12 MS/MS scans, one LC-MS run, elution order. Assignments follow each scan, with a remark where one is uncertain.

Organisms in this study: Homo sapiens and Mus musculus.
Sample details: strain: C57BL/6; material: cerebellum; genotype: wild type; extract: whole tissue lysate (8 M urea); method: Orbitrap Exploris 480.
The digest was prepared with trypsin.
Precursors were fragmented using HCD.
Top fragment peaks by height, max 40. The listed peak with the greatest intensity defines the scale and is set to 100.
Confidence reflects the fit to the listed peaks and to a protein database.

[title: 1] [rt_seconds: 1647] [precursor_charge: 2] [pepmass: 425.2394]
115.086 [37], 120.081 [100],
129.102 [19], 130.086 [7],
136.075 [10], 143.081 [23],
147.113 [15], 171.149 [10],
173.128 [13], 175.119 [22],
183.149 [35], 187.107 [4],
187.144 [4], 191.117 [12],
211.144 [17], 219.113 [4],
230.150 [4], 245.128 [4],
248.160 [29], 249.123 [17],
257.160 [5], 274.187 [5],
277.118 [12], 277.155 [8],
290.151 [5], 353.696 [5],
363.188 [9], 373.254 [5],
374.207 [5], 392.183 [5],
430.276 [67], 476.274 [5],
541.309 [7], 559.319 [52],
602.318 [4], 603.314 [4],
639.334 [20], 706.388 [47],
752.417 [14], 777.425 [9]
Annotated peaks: y1+ at 147.113, y2+ at 248.160, y3+ at 363.188, y4+ at 476.274, y5+ at 639.334, y6+ at 752.417, b2+ at 211.144, b3+ at 374.207, b5+ at 602.318, y1-H2O+ at 129.102, y1-NH3+ at 130.086, y2-H2O+ at 230.150, a2+ at 183.149, internal YID at 392.183, imm(Y) at 136.075
Peptide call: PLYIDTK
Assignment confidence: confident
Next best: nothing close

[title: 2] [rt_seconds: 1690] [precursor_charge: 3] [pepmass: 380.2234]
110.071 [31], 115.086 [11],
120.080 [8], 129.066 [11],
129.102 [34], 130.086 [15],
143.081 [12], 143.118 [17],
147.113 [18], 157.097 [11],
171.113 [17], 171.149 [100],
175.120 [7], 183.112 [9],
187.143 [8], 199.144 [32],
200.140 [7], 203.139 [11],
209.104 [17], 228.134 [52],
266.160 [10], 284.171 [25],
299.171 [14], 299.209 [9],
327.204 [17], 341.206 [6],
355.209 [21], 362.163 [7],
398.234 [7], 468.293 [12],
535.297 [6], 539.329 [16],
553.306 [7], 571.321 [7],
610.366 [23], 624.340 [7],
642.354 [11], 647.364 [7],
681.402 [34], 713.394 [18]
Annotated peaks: none
Peptide call: unassigned

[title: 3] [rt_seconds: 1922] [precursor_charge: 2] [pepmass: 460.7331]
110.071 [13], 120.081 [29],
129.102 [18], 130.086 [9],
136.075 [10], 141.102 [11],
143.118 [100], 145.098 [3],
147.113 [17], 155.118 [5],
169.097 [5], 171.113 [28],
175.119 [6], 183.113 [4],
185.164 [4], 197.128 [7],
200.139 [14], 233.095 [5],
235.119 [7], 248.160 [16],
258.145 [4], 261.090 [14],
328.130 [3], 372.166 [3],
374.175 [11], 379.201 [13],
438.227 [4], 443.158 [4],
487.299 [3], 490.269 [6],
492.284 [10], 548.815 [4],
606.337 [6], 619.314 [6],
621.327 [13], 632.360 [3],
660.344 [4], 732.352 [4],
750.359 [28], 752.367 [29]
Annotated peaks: y1+ at 147.113, y4+ at 490.269, y5+ at 619.314, y6+ at 750.359, b2+ at 171.113, y1-H2O+ at 129.102, y1-NH3+ at 130.086, a2+ at 143.118, internal ME-CO at 233.095, internal ME at 261.090, internal MEI at 374.175
Peptide call: AVMEIM(ox)T(-h2o)K
Assignment confidence: tentative
Next best: AVME(-h2o)IM(ox)TK (doubtful)

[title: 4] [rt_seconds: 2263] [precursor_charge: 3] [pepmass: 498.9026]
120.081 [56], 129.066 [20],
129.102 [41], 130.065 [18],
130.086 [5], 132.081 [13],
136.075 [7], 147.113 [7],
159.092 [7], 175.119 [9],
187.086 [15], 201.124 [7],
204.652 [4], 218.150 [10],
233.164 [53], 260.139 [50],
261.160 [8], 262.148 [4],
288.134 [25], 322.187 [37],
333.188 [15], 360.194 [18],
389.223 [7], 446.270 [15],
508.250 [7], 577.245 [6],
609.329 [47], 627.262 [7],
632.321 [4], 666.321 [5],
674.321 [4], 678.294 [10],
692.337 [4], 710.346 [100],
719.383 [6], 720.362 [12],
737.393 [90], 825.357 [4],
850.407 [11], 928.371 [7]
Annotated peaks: y1+ at 147.113, y2+ at 218.150, y5+ at 577.245, y6+ at 678.294, y7+ at 825.357, y8+ at 928.371, y11++ at 627.262, y1-H2O+ at 129.102, y1-NH3+ at 130.086, y2-NH3+ at 201.124, imm(F) at 120.081
Peptide call: IKPPMCFTEDDAK
Assignment confidence: confident
Next best: nothing close

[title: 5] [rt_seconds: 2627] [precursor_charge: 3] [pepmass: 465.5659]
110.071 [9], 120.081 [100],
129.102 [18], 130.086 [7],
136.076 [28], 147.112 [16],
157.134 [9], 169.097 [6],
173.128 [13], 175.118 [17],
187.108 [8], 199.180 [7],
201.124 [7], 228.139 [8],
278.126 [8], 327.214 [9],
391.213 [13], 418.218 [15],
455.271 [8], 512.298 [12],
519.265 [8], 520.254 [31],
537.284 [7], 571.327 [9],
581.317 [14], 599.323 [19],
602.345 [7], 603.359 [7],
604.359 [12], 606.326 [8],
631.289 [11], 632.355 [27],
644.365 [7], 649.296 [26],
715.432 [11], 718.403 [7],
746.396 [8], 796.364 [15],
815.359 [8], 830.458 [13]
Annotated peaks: y1+ at 175.118, y2+ at 278.126, y3+ at 391.213, y4+ at 520.254, y5+ at 649.296, y6+ at 796.364, b3+ at 327.214, b4+ at 455.271, b4++ at 228.139, b5+ at 512.298, b6+ at 599.323, b7+ at 746.396, y5-H2O+ at 631.289, b6-H2O+ at 581.317, a6+ at 571.327, a7+ at 718.403, imm(F) at 120.081
Peptide call: RGLQGSFEELCR
Assignment confidence: confident
Next best: nothing close

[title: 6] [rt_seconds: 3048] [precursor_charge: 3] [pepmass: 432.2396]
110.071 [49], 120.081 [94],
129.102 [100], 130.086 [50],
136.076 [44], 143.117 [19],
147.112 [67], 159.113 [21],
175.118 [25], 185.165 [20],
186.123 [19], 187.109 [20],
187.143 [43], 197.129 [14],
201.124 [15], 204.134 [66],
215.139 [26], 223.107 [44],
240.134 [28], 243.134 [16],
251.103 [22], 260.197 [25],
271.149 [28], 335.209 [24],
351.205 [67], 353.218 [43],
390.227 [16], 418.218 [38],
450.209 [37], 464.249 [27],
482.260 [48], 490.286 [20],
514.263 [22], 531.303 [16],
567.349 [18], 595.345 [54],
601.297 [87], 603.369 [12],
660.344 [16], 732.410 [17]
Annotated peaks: y1+ at 147.112, y2+ at 204.134, y3+ at 351.205, y4+ at 514.263, y5+ at 601.297, b2+ at 240.134, b3+ at 353.218, b4+ at 482.260, b5+ at 595.345, y1-H2O+ at 129.102, y1-NH3+ at 130.086, y2-H2O+ at 186.123, y2-NH3+ at 187.109, b2-NH3+ at 223.107, b3-H2O+ at 335.209, b4-H2O+ at 464.249, a5+ at 567.349, internal LE-CO at 215.139, internal LE at 243.134, internal SY at 251.103, imm(F) at 120.081, imm(Y) at 136.076
Peptide call: (pyro)-EKLELVSYFGK
Assignment confidence: leaning
Next best: nothing close

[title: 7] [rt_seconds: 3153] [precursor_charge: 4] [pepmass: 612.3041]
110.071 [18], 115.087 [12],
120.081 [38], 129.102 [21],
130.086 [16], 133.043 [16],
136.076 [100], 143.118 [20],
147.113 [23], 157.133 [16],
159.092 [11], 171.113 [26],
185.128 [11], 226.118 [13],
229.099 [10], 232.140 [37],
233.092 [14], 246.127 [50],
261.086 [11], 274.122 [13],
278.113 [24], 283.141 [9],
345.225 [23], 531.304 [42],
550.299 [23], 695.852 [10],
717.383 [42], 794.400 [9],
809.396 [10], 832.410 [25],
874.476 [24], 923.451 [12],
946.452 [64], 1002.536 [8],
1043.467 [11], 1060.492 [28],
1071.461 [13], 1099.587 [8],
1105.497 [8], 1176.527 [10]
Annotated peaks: y1+ at 147.113, y8+ at 874.476, y9+ at 1002.536, y10+ at 1099.587, y10++ at 550.299, b2+ at 171.113, y1-H2O+ at 129.102, y1-NH3+ at 130.086, a2+ at 143.118, internal PQG at 283.141, imm(H) at 110.071, imm(Y) at 136.076, imm(W) at 159.092
Peptide call: VAVYSPHTAYDAAPQGVNSWLAK picked at isotope +1
Assignment confidence: tentative
Next best: nothing close

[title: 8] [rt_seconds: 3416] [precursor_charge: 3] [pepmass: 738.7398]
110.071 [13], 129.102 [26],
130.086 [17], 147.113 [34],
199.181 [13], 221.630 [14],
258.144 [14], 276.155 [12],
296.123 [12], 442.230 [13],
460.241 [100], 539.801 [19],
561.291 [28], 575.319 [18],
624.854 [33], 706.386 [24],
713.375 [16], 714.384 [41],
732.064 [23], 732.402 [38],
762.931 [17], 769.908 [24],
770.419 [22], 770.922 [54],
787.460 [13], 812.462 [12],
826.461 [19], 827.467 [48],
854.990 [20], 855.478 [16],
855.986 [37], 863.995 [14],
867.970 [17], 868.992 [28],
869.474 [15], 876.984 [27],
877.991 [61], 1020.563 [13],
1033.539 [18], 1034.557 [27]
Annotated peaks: none
Peptide call: not identified

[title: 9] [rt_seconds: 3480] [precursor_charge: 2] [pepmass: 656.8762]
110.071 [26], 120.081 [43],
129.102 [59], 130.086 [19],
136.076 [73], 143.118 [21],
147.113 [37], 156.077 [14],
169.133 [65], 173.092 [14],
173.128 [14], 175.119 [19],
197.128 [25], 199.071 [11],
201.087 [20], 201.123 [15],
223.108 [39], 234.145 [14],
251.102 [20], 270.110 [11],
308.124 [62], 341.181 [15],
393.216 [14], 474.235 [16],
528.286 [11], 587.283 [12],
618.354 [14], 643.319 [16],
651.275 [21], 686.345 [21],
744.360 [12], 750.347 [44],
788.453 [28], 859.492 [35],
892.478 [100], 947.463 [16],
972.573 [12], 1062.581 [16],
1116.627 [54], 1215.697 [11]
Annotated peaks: y1+ at 147.113, y2+ at 234.145, y6+ at 618.354, y8+ at 788.453, y9+ at 859.492, y10+ at 972.573, y12+ at 1116.627, y13+ at 1215.697, b2+ at 197.128, b4+ at 341.181, y1-H2O+ at 129.102, y1-NH3+ at 130.086, a2+ at 169.133
Peptide call: PVGSLAGIGDVLSK
Assignment confidence: confident
Next best: nothing close

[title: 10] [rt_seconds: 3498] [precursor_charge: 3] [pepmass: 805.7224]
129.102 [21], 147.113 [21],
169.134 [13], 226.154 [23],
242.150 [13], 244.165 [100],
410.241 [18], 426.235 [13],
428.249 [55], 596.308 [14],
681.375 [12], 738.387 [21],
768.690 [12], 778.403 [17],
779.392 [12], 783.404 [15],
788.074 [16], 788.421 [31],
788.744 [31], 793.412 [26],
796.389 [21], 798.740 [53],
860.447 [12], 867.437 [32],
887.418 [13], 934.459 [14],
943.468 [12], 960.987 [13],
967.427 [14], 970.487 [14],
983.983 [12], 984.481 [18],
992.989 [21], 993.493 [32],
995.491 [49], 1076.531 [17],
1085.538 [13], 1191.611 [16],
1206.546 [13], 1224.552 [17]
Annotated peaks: y5+ at 681.375, y6+ at 796.389, y7+ at 867.437, y8+ at 995.491, y10+ at 1191.611, y10++ at 596.308, b9+ at 967.427, b12+ at 1224.552, y6-H2O+ at 778.403, y9-H2O+ at 1076.531, b12-H2O+ at 1206.546
Peptide call: LDDGHLN(deam)NSLGSPVQADVYFPR
Assignment confidence: tentative
Next best: LDDGHLNN(deam)SLGSPVQADVYFPR (tentative)

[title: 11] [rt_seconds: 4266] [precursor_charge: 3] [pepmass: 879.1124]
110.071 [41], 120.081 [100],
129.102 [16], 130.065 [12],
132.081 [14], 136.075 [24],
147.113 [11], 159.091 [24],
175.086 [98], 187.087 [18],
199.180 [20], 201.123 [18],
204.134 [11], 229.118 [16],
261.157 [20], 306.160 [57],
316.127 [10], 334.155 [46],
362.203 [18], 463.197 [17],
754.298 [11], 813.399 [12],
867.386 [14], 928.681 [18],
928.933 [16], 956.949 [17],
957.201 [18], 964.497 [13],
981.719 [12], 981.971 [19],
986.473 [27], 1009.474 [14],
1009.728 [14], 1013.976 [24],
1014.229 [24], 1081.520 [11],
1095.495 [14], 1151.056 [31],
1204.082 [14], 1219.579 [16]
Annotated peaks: y1+ at 147.113, y22++ at 1204.082, y1-H2O+ at 129.102, b15-NH3++ at 813.399, b18-H2O++ at 986.473, a2+ at 199.180, imm(F) at 120.081
Peptide call: LLEGEEC(cam)RIGFGPSPFSLTEGLPK picked at isotope +2
Assignment confidence: tentative
Next best: nothing close

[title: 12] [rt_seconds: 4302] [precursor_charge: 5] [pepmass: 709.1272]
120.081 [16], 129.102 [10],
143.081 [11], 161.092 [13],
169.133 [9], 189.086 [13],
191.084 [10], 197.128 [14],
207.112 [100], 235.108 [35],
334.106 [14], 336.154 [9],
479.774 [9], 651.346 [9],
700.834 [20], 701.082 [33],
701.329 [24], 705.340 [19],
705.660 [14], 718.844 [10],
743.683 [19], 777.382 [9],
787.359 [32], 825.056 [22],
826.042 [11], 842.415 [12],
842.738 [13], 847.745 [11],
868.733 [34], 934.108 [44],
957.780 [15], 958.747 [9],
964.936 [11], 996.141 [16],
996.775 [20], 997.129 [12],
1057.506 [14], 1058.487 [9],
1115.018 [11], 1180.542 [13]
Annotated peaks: y8++ at 479.774, y11++ at 651.346, y13++ at 777.382, y16++ at 964.936, y18++ at 1057.506, y18+++ at 705.340, y19++ at 1115.018, y19+++ at 743.683, y20+++ at 787.359, y21+++ at 825.056, y22+++ at 868.733, y24+++ at 934.108, y25+++ at 957.780, y26+++ at 996.141, b2+ at 235.108, b3+ at 336.154, b11+ at 1180.542, a2+ at 207.112, internal TS-CO at 161.092, internal PV-CO at 169.133, internal TS at 189.086, internal PV at 197.128, internal SMD at 334.106, imm(F) at 120.081
Peptide call: SFTSMDAPVMIMN(deam)GKDEMHDVEDELAQRVSR picked at isotope +2
Assignment confidence: leaning
Next best: SFTSMDAPVMIMNGKDEMHDVEDELAQRVSR picked at isotope +3 (doubtful)